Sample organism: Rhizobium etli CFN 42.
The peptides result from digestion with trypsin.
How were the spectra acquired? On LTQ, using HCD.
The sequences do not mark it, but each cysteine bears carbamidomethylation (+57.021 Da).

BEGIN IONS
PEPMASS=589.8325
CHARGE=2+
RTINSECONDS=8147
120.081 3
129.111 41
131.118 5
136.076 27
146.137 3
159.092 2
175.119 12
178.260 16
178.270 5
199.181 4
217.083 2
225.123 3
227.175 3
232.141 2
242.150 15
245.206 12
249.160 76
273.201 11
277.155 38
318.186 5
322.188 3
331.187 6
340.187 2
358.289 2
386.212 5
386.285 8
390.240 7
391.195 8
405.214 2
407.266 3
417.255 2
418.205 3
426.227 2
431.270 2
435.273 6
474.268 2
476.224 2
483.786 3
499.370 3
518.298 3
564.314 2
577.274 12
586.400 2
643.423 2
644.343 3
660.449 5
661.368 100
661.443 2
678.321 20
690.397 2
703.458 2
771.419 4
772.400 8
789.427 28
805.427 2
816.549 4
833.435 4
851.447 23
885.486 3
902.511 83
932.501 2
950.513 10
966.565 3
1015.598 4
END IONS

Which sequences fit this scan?
1) YILQPEIFR [very high, 99%]

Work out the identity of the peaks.
m/z 120.081: Imm-F
m/z 136.076: Imm-Y
m/z 175.119: y1
m/z 199.181: int(IL-CO)
m/z 227.175: int(IL)
m/z 242.150: int(LQ)
m/z 249.160: a2
m/z 277.155: b2
m/z 322.188: y2
m/z 331.187: y5(2+)
m/z 340.187: int(PEI)
m/z 386.212: y6-H2O(2+)
m/z 390.240: b3
m/z 435.273: y3
m/z 518.298: b4
m/z 564.314: y4
m/z 644.343: y5-NH3
m/z 661.368: y5
m/z 771.419: y6-H2O
m/z 772.400: y6-NH3
m/z 789.427: y6
m/z 885.486: y7-NH3
m/z 902.511: y7
m/z 1015.598: y8

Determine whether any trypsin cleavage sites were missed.
Zero.